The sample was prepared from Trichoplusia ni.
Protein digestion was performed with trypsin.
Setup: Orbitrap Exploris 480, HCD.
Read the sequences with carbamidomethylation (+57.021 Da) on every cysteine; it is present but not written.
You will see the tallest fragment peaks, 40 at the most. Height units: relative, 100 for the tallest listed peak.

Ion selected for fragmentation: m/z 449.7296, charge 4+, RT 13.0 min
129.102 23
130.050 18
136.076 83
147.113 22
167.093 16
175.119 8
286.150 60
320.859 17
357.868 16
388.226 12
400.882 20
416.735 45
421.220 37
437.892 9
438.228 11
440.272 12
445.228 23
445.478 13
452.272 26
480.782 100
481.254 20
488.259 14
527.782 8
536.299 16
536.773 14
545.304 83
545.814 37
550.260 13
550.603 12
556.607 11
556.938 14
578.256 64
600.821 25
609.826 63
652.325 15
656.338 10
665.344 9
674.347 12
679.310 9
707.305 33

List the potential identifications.
REYEEEGHRAVHRK (prob. 99%)

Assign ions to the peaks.
y1-H2O: 129.102
imm. Y: 136.076
y1: 147.113
b2: 286.150
y8^3: 320.859
a3: 421.220
y3: 440.272
precursor-H2O^4: 445.228
precursor-H2O^4 isotope: 445.478
y7^2: 452.272
y8^2: 480.782
y9-H2O^2: 536.299
y9^2: 545.304
a4: 550.260
b13^3: 550.603
b4: 578.256
y10-H2O^2: 600.821
y10^2: 609.826
y11-H2O^2: 665.344
y11^2: 674.347
b5: 707.305

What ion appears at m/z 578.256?
Assignment for m/z 578.256: b4, i.e. the first 4 residues (REYE), charge 1+.